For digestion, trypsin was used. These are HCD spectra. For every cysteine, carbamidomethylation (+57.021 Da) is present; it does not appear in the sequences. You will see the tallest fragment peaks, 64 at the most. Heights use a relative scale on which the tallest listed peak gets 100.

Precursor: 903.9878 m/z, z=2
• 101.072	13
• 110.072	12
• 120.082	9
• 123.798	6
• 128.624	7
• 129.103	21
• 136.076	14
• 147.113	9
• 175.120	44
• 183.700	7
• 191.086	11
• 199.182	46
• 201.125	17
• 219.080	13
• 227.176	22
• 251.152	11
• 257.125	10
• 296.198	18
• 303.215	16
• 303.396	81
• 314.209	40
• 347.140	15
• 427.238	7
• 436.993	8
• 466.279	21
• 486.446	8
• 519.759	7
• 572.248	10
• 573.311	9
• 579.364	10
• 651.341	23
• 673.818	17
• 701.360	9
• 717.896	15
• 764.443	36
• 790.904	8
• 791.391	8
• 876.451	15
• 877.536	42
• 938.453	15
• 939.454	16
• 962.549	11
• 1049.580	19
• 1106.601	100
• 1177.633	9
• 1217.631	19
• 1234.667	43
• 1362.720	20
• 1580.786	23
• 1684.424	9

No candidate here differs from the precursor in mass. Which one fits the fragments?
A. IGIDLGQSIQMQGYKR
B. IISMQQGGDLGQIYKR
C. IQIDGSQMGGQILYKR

IISMQQGGDLGQIYKR, labeled B. Per candidate, the matched b and y ions number 3 for A, 15 for B and 5 for C.

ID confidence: 0.99
Matched peaks: y1+ 175.120, y2+ 303.215, y3+ 466.279, y4+ 579.364, y6+ 764.443, y7+ 877.536, y9+ 1049.580, y10+ 1106.601, y11+ 1234.667, y12+ 1362.720, y14+ 1580.786, y14++ 790.904, b2+ 227.176, b3+ 314.209, b5+ 573.311, y11-NH3+ 1217.631, b3-H2O+ 296.198, b4-H2O+ 427.238, a2+ 199.182, int. SM-CO 191.086, int. IS 201.125, int. SM 219.080, int. QQ 257.125, int. SMQ 347.140, imm Q 101.072, imm Y 136.076